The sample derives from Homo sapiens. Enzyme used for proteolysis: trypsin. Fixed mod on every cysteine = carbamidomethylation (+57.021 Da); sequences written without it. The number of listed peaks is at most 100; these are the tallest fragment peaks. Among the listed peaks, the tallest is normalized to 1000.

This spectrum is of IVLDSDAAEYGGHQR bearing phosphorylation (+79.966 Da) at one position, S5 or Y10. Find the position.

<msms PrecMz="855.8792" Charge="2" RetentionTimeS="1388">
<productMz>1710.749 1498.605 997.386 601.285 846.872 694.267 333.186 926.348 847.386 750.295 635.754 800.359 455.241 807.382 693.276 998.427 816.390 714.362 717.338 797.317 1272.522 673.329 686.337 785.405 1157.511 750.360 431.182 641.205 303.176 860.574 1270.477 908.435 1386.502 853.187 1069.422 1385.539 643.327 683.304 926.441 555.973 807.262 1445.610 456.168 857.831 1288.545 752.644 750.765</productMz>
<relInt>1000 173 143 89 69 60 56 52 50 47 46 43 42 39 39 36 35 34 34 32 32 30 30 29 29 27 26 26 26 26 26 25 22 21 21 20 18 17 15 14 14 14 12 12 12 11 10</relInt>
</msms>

The modified site is Y10, giving IVLDSDAAEY(+79.97)GGHQR. With the modification on Y10 there is a fit to b7 at 714.362, y7 at 926.348 and y8 at 997.386; with it on S5 there is not.

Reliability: 0.99
Peak labels: y2 303.176; y11^2+ 635.754; b6 643.327; b7 714.362; b8 785.405; y6 797.317; prec-18^2+ 846.872; y7 926.348; y8 997.386; y11 1270.477; y12 1385.539; y13 1498.605; prec 1710.749